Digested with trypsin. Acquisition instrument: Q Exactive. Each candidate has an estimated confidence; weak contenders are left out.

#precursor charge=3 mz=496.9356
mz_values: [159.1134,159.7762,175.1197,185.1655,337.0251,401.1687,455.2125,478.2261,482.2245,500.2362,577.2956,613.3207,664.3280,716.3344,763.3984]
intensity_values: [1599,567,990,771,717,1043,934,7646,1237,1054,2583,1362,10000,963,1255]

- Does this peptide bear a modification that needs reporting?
  Negative.

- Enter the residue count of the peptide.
  14 residues long.

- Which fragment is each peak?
  - y1 +R, 175.1197
- y4 +SSE, 478.2261
- y5 +V, 577.2956
- y6 +S, 664.3280
- y7 +V, 763.3984
- b5, 500.2362
- b6 +I, 613.3207
- b5-H2O, 482.2245
- internal GDDL, 401.1687

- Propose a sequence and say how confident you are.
  1. VGDDLILVSVSSER (0.99)

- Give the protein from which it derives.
  Ryanodine receptor 1 (Ryr1, E9PZQ0), residues 166 to 179; it is shared, with other genes numbering 1.

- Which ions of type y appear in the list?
  y1, y4, y5, y6 and y7.

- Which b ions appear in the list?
  b5 and b6.

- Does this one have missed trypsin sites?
  No missed cleavages.